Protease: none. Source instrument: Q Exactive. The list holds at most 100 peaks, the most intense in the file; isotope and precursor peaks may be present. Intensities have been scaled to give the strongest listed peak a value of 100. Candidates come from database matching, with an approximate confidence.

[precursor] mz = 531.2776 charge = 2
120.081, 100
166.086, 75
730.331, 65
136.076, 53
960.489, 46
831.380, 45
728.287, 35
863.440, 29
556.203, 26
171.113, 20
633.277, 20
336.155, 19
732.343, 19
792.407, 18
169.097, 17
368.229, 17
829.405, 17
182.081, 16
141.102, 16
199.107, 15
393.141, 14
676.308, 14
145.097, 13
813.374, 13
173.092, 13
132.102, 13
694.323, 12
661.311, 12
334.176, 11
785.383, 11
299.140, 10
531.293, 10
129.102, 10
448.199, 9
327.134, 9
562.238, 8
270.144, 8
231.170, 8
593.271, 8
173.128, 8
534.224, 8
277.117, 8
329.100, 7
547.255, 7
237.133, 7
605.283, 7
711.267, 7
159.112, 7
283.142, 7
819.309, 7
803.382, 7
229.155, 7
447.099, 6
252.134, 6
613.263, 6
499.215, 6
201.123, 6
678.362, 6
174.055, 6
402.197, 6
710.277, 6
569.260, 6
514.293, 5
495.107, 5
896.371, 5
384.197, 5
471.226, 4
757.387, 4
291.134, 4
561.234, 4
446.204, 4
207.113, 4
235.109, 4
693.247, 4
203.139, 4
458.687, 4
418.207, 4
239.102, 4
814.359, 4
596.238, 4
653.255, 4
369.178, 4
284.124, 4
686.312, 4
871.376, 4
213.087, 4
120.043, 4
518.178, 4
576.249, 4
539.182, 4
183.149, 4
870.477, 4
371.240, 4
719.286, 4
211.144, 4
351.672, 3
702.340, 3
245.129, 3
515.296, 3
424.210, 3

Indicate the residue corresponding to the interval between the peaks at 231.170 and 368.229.
Taking the difference yields 137.059, in agreement with histidine (H), residue mass 137.059.

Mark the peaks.
* 132.102 = y1 +L
* 231.170 = y2 +V
* 368.229 = y3 +H
* 678.362 = y5 +YF
* 792.407 = y6 +N
* 863.440 = y7 +A
* 960.489 = y8 +P
* 199.107 = b2 +TP
* 270.144 = b3 +A
* 547.255 = b5 +NY
* 694.323 = b6 +F
* 831.380 = b7 +H
* 252.134 = b3-H2O
* 676.308 = b6-H2O
* 813.374 = b7-H2O
* 814.359 = b7-NH3
* 171.113 = a2
* 803.382 = a7
* 283.142 = internal PAN
* 446.204 = internal PANY
* 448.199 = internal YFH
* 562.238 = internal NYFH
* 593.271 = internal PANYF
* 730.331 = internal PANYFH
* 120.081 = imm. F
* 136.076 = imm. Y

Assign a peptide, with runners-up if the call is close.
#1 TPANYFHVL, 99%